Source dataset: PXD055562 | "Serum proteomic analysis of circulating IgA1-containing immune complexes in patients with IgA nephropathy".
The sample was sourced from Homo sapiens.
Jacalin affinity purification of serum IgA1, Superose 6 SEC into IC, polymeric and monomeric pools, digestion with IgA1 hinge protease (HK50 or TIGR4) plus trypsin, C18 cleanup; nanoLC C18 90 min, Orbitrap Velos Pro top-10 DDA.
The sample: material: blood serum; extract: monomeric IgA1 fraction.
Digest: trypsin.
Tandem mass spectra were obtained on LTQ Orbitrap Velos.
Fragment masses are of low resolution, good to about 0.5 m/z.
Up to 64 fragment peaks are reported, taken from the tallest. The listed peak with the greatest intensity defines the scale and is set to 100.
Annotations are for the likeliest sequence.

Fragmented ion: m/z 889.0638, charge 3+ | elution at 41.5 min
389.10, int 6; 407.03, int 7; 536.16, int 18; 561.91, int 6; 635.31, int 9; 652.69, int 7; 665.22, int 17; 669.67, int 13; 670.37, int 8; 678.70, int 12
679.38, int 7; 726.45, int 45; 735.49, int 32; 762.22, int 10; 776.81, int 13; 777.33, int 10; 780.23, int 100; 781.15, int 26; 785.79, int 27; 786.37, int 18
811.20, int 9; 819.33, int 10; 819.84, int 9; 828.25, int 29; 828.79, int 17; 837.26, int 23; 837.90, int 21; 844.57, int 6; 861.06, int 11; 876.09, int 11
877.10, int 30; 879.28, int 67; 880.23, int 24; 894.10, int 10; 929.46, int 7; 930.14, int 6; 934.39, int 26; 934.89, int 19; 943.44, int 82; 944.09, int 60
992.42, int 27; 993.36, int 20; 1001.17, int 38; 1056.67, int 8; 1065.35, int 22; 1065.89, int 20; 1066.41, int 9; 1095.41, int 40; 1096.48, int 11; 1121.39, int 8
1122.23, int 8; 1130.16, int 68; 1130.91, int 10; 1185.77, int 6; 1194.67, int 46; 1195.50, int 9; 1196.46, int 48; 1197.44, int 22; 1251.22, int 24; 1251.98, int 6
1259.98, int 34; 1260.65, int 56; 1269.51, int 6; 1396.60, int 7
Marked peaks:
389.10	y3-H2O
407.03	y3
536.16	y4
561.91	b11++
635.31	b12++
665.22	y5
678.70	b13++
679.38	b7
726.45	b14-H2O++
735.49	b14++
762.22	y6-H2O
776.81	b15-H2O++
780.23	y6
781.15	y6 isotope
785.79	b15++
879.28	y7
880.23	y7 isotope
894.10	b17++
929.46	y16++
934.39	b18-H2O++
943.44	b18++
992.42	y8
1001.17	b19++
1056.67	b20-H2O++
1065.35	b20++
1095.41	y9
1096.48	y9 isotope
1130.16	b21++
1194.67	b22++
1196.46	y10
1197.44	y10 isotope
1251.22	b23-H2O++
1259.98	b23++
1269.51	b12
1396.60	y12
Proposed sequence: ADVQAHGEGQEFSITCLVDEEEMK, confident, 99%
Mods: none
Calculated mass: 2664.1683 Da
Error: +0.5 ppm
Matched intensity: 67%
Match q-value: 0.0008
Protein's organism: Homo sapiens
Precursor neutral mass: 2664.170 Da
Order taken from the database: A1-G7, G9-E11